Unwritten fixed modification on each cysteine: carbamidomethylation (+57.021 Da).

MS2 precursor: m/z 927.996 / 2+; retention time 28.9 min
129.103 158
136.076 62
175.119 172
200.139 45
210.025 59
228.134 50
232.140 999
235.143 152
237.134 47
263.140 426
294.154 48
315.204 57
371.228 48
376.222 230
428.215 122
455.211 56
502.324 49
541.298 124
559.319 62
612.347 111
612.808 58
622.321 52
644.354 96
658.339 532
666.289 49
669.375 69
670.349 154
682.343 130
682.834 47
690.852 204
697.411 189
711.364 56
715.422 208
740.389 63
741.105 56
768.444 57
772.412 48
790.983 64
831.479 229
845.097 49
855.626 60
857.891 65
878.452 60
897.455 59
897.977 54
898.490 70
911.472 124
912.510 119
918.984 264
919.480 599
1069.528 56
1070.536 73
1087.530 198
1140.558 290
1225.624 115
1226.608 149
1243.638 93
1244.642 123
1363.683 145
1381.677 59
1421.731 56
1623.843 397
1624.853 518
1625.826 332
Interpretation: VYIVHGVQEDLRVDGR [0.98]
Mods: none
Elemental formula: C81H131N25O25
Share of listed intensity explained: 67%
Cleavages seen: 10 of 15
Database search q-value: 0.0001
Protein: Exosome complex component RRP42 (EXOSC7, Q15024)
Location: 12-27
Protein's organism: Homo sapiens
Stretches of unproven order: Q8-D10, L11-D14
Peak annotations: 175.12 is y1, 232.14 is y2, 715.42 is y6, 1087.53 is y9, 1243.64 is y11, 622.32 is y11^2+, 690.85 is y12^2+, 740.39 is y13^2+, 878.45 is y15^2+, 263.14 is b2, 376.22 is b3, 612.35 is b5, 669.38 is b6, 768.44 is b7, 1140.56 is b10, 1623.84 is b14, 697.41 is y6-H2O, 1069.53 is y9-H2O, 1070.54 is y9-NH3, 1225.62 is y11-H2O, 1226.61 is y11-NH3, 1363.68 is y12-NH3, 682.34 is y12-NH3^2+, 235.14 is a2, 918.98 is p-H2O^2+, 919.48 is p-NH3^2+, 200.14 is internal VQ-CO, 228.13 is internal VQ, 237.13 is internal VH, 294.15 is internal VHG, 136.08 is Y immonium, 1244.64 is y11 isotope, 1624.85 is b14 isotope

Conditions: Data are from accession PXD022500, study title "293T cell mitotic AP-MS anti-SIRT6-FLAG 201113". Organism: Homo sapiens. Peptides were generated by digestion with trypsin. Acquisition details: instrument Q Exactive HF, fragmentation HCD.